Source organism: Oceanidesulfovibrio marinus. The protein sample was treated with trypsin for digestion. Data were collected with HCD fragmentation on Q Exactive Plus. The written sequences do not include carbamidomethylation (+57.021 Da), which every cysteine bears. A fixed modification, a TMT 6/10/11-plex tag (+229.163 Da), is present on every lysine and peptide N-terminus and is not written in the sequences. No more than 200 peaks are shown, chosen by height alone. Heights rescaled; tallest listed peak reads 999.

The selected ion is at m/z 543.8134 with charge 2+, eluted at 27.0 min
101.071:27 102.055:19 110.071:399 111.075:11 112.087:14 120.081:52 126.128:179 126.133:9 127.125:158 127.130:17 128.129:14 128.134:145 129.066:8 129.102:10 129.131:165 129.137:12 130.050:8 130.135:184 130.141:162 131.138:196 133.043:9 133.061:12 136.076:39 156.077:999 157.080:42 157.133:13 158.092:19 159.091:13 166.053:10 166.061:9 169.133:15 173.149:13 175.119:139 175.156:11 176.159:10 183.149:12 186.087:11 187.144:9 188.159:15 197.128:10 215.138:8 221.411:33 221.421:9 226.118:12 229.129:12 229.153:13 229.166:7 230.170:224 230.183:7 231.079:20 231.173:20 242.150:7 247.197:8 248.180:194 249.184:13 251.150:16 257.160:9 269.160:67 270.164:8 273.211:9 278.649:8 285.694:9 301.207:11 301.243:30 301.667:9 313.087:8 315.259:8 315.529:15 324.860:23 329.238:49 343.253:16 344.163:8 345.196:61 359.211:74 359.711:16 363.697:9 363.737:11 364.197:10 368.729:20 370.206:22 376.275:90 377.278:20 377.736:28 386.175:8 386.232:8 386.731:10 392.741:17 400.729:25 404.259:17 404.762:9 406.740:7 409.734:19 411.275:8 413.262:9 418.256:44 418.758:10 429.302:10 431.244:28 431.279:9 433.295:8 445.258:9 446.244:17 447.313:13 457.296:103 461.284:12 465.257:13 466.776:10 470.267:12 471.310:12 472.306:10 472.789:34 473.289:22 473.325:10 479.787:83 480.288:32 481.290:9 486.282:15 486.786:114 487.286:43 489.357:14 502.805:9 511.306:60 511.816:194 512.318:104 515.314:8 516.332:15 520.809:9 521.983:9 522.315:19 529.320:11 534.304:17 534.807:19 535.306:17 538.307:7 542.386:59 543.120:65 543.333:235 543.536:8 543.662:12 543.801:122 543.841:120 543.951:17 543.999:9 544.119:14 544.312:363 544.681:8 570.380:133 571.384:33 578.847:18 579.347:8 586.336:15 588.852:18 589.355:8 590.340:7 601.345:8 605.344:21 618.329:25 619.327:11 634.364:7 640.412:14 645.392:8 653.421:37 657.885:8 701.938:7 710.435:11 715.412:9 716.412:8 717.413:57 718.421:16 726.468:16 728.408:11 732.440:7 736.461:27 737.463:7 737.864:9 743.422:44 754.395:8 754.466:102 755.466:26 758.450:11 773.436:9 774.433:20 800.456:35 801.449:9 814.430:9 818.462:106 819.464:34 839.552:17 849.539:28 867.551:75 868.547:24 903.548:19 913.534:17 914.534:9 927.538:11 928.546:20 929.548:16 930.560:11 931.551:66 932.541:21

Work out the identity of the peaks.
156.077 y1
110.071 immonium H
230.170 intact tag
131.138 tag reporter
511.816 parent-CH4SO++
130.135 tag reporter
126.128 tag reporter
129.131 tag reporter
130.141 tag reporter
127.125 tag reporter
128.134 tag reporter
570.380 b3
818.462 b5
512.318 parent-CH4SO++ iso1
457.296 b2
754.466 b5-CH4SO
867.551 b6-CH4SO
269.160 y2
931.551 b6
717.413 b4
329.238 b1
157.080 y1 iso1
653.421 b4-CH4SO
800.456 b5-H2O
819.464 b5 iso1
571.384 b3 iso1
301.243 a1
101.071 immonium Q
755.466 b5-CH4SO iso1
868.547 b6-CH4SO iso1
370.206 y3
231.173 intact tag iso1
903.548 a6
534.807 parent-H2O++
913.534 b6-H2O
535.306 parent-H2O++ iso1
127.130 tag reporter
251.150 y2-H2O
718.421 b4 iso1
128.129 tag reporter
129.137 tag reporter
111.075 immonium H iso1
429.302 a2
197.128 int(TL-H2O)
914.534 b6-H2O iso1
126.133 tag reporter
187.144 int(TL-CO)
215.138 int(TL)
270.164 y2 iso1
242.150 int(QI)

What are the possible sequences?
1) VQIM(ox)TLH - almost certain, 99%

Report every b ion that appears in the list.
b1, b2, b3, b4, b5 and b6.